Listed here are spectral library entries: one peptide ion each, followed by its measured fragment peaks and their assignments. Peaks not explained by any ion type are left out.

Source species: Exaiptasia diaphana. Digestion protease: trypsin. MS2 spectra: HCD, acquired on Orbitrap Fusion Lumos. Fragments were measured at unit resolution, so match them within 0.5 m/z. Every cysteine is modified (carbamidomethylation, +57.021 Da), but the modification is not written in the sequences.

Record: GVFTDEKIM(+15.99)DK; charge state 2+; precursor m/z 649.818
- 129.14/100 (a2)
- 120.10/85 (immonium F)
- 244.17/38 (y2-H2O)
- 641.16/35 (prec-H2O++)
- 147.12/30 (y1)
- 894.51/28 (y7)
- 571.91/28 (y9++)
- 498.37/27 (y8++)
- 995.50/22 (y8)
- 157.09/19 (b2)
- 631.35/19 (b6-H2O)
- 262.17/17 (y2)
- 1142.60/17 (y9)
- 409.24/16 (y3)
ID confidence: very strong